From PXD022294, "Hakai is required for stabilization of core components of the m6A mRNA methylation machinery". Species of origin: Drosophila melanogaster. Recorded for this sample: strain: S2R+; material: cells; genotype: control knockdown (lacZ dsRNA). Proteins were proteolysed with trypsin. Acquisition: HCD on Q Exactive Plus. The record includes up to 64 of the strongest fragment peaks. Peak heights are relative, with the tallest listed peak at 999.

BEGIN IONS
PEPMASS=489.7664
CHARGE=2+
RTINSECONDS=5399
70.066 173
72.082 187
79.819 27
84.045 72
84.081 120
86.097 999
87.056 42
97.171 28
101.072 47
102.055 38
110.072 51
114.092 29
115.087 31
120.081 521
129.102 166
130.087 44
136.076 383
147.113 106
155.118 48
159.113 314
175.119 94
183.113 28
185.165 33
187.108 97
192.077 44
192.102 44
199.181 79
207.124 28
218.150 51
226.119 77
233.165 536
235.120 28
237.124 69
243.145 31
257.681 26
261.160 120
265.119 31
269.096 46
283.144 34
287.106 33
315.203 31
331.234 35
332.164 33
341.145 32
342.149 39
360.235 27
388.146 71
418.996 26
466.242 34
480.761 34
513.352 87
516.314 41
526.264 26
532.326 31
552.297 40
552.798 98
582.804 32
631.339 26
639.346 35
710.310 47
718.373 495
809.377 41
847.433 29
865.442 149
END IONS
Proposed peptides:
- LFSDNALAK - 0.99
Mass error: +0.1 ppm | Share of listed intensity explained: 55% | Backbone bonds with an ion: 7 of 8 | Source protein: tRNA (32-2'-O)-methyltransferase regulator THADA (THADA, Q9VWB9) | Protein positions: 97-105 | Protein's organism: Drosophila melanogaster | Precursor neutral mass: 977.518 Da
Marked peaks:
ion	m/z
y(1)	147.11
y(2)	218.15
y(3)	331.23
y(5)	516.31
y(6)	631.34
y(7)	718.37
y(8)	865.44
b(2)	261.16
y(1)-H2O	129.10
y(1)-NH3	130.09
y(8)-H2O	847.43
a(2)	233.17
parent-H2O^2+	480.76
int. SDNA	388.15
immonium K-NH3	84.08
immonium L/I	86.10
immonium N	87.06
immonium F	120.08